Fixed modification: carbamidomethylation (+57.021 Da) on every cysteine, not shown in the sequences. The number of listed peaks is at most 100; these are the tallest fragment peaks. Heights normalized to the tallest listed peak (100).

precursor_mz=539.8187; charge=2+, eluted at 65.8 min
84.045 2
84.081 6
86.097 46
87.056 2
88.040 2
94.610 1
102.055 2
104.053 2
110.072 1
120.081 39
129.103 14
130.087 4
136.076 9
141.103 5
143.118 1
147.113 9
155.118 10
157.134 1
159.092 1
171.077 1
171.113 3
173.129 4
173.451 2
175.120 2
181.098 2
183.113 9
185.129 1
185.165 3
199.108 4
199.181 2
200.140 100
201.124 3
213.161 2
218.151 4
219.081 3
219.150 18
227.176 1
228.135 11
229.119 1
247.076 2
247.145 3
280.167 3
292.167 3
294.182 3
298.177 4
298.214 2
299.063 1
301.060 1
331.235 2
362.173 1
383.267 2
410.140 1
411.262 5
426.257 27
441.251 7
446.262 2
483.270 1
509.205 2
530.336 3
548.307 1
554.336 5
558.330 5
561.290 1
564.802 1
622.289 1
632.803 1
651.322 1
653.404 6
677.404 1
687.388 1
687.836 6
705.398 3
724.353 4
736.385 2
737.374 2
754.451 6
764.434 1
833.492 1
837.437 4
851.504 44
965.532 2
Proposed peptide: NIPTVLFFK
Estimated confidence: 99%
Modified residues: none; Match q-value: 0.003
Labelled peaks:
147.113	y1
294.182	y2
441.251	y3
554.336	y4
653.404	y5
754.451	y6
851.504	y7
426.257	y7²⁺
228.135	b2
129.103	y1-H2O
130.087	y1-NH3
833.492	y7-H2O
87.056	a1
200.140	a2
171.113	int PT-CO
173.129	int TV-CO
181.098	int PT-H2O
183.113	int TV-H2O
185.165	int VL-CO
199.108	int PT
201.124	int TV
213.161	int VL
280.167	int PTV-H2O
298.177	int PTV
411.262	int IPTV
558.330	int PTVLF
705.398	int PTVLFF
84.081	Imm-K-NH3
86.097	Imm-L/I
120.081	Imm-F

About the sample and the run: Sample details: organism: mouse cecal microbiota; treatment: 100% U-13C glucose labelling; medium: deoxygenated M9 medium with 0.3 g/L sodium thioglycolate; setting: anaerobic incubation. The protein sample was treated with trypsin for digestion. Spectra were acquired by HCD fragmentation; the instrument was Orbitrap Fusion Lumos.